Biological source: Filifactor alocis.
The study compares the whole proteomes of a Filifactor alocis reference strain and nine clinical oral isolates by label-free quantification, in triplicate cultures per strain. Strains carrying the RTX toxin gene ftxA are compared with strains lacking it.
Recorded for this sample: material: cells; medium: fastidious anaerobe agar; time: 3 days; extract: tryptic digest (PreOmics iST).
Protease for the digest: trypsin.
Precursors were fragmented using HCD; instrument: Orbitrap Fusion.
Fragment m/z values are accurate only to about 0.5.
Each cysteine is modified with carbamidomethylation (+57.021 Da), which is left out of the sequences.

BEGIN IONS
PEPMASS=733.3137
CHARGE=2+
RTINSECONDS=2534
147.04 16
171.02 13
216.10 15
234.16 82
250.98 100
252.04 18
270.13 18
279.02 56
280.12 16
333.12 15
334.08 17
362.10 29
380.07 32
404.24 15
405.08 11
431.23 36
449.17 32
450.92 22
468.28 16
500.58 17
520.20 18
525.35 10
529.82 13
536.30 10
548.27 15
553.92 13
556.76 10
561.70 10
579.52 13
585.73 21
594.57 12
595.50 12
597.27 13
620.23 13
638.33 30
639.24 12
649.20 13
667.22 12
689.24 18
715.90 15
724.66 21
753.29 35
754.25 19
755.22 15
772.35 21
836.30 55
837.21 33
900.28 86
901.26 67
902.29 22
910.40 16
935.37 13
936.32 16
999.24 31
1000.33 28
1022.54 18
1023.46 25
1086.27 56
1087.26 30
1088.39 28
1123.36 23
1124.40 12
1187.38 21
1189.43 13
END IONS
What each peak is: 147.04 = y1 +K; 234.16 = y2 +S; 333.12 = y3 +V; 404.24 = y4 +A; 638.33 = y6 +SM[+15.9949]; 753.29 = y7 +D; 900.28 = y8 +M[+15.9949]; 450.92 = y8(2+); 999.24 = y9 +V; 1086.27 = y10 +S; 1187.38 = y11 +T; 279.02 = b2 +DY; 380.07 = b3 +T; 216.10 = y2-18; 620.23 = y6-18; 362.10 = b3-18; 449.17 = b4-18; 548.27 = b5-18; 250.98 = a2; 639.24 = y6+i; 754.25 = y7+i; 1087.26 = y10+i
What it could be:
#1 DYTSVM[+15.9949]DSM[+15.9949]AVSK (prob. 0.99)
PTMs: oxidation on M6 and oxidation on M9 | Molecular formula: C59H96N14O25S2 | Matched intensity: 49% | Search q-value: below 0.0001 | Protein: Peptidase, M20/M25/M40 family (HMPREF0389_00450, D6GS93) | Position in protein: 466-478 | Neutral mass: 1464.613 Da